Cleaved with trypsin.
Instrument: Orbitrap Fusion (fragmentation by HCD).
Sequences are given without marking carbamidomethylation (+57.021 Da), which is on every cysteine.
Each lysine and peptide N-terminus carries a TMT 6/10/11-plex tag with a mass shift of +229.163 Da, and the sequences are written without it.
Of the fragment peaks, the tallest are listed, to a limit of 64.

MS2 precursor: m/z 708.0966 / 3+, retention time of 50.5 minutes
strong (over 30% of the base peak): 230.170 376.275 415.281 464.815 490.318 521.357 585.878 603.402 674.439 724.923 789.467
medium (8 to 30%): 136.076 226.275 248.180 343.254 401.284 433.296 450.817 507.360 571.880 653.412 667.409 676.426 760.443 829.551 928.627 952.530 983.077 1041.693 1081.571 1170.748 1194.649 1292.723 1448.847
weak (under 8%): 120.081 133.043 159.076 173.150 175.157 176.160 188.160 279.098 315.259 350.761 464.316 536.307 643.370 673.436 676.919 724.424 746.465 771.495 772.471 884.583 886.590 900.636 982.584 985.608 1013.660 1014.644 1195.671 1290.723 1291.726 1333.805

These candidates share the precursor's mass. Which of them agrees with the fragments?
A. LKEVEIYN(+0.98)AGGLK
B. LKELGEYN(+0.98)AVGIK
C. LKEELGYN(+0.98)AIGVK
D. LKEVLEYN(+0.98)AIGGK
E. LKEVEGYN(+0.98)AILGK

LKEVLEYN(+0.98)AIGGK, listed as D. Counting the matched b and y ions gives 19 for A, 5 for B, 5 for C, 23 for D and 9 for E.

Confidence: 99%
Fragment ions:
136.076,immonium Y
230.170,tag ion
279.098,internal YN(+0.98)
315.259,a(1)
343.254,b(1)
350.761,b(2)++
376.275,y(1)
415.281,b(3)++
433.296,y(2)
464.815,b(4)++
490.318,y(3)
521.357,b(5)++
585.878,b(6)++
603.402,y(4)
667.409,b(7)++
674.439,y(5)
724.923,b(8)++
760.443,b(9)++
789.467,y(6)
829.551,b(3)
928.627,b(4)
952.530,y(7)
1081.571,y(8)
1170.748,b(6)
1194.649,y(9)
1333.805,b(7)
1448.847,b(8)